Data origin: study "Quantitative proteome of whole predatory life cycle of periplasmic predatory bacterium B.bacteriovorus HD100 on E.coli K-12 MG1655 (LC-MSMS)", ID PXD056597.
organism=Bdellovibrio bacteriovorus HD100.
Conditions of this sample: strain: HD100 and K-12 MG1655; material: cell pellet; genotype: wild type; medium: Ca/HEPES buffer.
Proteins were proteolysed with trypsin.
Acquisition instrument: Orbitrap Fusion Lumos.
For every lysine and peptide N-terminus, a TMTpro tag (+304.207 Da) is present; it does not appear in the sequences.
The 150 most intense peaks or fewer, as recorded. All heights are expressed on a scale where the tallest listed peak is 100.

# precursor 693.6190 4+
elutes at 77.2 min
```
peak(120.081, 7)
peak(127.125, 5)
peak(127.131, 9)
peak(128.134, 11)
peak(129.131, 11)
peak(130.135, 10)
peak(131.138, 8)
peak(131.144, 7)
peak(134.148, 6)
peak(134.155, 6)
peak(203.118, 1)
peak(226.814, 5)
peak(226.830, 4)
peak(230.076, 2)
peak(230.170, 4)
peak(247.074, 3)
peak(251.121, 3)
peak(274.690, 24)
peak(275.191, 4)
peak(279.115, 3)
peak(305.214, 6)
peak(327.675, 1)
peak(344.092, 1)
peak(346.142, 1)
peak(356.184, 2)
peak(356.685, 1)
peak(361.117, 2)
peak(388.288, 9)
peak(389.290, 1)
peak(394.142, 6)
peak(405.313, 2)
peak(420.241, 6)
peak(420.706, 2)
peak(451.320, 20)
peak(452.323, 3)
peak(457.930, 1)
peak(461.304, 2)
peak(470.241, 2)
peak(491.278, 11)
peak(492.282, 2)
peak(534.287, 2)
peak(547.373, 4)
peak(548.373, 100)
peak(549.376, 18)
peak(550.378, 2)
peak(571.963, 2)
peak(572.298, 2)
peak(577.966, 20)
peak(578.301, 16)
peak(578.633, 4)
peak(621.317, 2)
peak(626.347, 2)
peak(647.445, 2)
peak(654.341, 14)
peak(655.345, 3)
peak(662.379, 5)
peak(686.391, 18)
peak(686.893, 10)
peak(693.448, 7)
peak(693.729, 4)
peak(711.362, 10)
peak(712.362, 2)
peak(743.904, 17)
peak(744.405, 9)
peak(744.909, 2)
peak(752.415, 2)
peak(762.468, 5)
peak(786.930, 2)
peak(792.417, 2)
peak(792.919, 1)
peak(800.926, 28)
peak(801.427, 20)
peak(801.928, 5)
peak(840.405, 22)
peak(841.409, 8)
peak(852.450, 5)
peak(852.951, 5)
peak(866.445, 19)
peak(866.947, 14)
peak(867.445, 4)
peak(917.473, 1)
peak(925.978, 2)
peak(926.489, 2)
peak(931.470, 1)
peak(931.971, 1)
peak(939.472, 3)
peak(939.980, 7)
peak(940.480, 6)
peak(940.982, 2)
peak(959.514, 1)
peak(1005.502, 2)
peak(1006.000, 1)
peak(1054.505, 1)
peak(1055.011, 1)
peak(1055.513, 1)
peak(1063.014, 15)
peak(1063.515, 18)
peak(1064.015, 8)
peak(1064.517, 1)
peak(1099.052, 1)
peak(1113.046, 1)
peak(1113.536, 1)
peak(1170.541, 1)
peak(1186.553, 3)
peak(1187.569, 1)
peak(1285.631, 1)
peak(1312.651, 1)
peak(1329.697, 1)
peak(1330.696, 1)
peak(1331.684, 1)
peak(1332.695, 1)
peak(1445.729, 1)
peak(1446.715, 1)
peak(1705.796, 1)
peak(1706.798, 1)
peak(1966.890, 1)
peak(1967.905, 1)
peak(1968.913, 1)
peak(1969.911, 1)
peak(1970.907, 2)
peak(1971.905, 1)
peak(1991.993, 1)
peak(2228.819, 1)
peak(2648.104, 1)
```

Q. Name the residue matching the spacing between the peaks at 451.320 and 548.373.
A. Delta = 97.053; match: proline (P) (residue mass 97.053).

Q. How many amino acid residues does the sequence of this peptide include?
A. Residue count: 16.

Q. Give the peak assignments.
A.
* 451.320 = y1
* 548.373 = y2
* 274.690 = y2 2+
* 647.445 = y3
* 762.468 = y4
* 420.241 = b1
* 491.278 = b2
* 654.341 = b3
* 711.362 = b4
* 840.405 = b5
* 939.472 = b6
* 686.391 = b7 2+
* 743.904 = b8 2+
* 800.926 = b9 2+
* 866.445 = b10 2+
* 939.980 = b11 2+
* 1005.502 = b12 2+
* 1063.014 = b13 2+
* 792.417 = b9-NH3 2+
* 931.470 = b11-NH3 2+
* 1991.993 = b12-H2O
* 1054.505 = b13-NH3 2+
* 626.347 = a3
* 230.076 = DN internal
* 247.074 = MD internal
* 251.121 = MF-CO internal
* 279.115 = MF internal
* 346.142 = MDV internal
* 361.117 = DNM internal
* 394.142 = FMD internal
* 662.379 = KDN internal
* 120.081 = immonium F
* 305.214 = tag ion
* 127.125 = reporter ion
* 127.131 = reporter ion
* 128.134 = reporter ion
* 129.131 = reporter ion
* 130.135 = reporter ion
* 131.138 = reporter ion
* 131.144 = reporter ion
* 134.148 = reporter ion
* 134.155 = reporter ion
* 275.191 = y2 2+ isotope
* 452.323 = y1 isotope
* 492.282 = b2 isotope
* 549.376 = y2 isotope
* 550.378 = y2 2nd isotope
* 655.345 = b3 isotope
* 686.893 = b7 2+ isotope
* 712.362 = b4 isotope
* 744.405 = b8 2+ isotope
* 744.909 = b8 2+ 2nd isotope
* 792.919 = b9-NH3 2+ isotope
* 801.427 = b9 2+ isotope
* 801.928 = b9 2+ 2nd isotope
* 841.409 = b5 isotope
* 866.947 = b10 2+ isotope
* 867.445 = b10 2+ 2nd isotope
* 931.971 = b11-NH3 2+ isotope
* 940.480 = b11 2+ isotope
* 940.982 = b11 2+ 2nd isotope
* 1006.000 = b12 2+ isotope
* 1055.011 = b13-NH3 2+ isotope
* 1055.513 = b13-NH3 2+ 2nd isotope
* 1063.515 = b13 2+ isotope
* 1064.015 = b13 2+ 2nd isotope
* 1064.517 = b13 2+ 3rd isotope

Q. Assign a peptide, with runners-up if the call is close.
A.
* DAYGEVKDNMFMDVPK, probability 0.99

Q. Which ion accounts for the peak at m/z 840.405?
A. The ion b5 accounts for m/z 840.405: the first 5 residues (DAYGE), charge 1+.

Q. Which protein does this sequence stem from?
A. Peptidyl-prolyl cis-trans isomerase (AZI87_08555, A0A162GYM0), residues 62 to 77; the same sequence is also encoded elsewhere (other genes: 1).

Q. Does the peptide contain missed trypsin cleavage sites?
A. The number of missed sites is 1: after K7.